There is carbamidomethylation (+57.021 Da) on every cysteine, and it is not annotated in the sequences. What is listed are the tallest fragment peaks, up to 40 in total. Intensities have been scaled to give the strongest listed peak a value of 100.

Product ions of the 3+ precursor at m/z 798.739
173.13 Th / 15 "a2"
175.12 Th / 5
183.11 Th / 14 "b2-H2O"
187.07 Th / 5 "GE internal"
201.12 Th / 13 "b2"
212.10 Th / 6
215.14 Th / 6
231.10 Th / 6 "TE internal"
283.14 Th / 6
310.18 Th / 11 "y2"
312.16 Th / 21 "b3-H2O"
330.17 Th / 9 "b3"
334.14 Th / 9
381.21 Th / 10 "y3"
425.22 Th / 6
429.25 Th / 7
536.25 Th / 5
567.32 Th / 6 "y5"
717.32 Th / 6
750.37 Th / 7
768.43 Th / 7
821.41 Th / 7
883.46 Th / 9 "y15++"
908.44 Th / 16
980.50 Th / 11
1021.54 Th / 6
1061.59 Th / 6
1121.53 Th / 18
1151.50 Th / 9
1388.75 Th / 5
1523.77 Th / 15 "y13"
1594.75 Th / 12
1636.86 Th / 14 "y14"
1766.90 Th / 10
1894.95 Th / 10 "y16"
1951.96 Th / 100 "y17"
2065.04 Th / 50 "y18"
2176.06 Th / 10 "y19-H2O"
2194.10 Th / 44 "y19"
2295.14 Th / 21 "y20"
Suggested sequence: VTELGEELSDEERNLLSVAYK (99%)
Formula: C103H168N26O39
Monoisotopic mass: 2393.1962 Da
Explained intensity: 69%
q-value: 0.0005
Protein match: 14-3-3 protein zeta/delta (ywhaz, B8JLJ3)
Residues: 29-49
Precursor neutral mass: 2393.195 Da
Order not shown by the fragments: S9-L16, S17-V18, Y20-K21

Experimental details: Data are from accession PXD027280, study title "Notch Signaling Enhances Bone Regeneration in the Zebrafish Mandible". Source species: Danio rerio. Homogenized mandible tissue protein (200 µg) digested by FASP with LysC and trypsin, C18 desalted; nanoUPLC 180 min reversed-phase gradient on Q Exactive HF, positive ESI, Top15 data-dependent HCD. Digestion: trypsin. Tandem mass spectra were obtained on Q Exactive HF. Note that fragments of known charge are reported as if singly charged.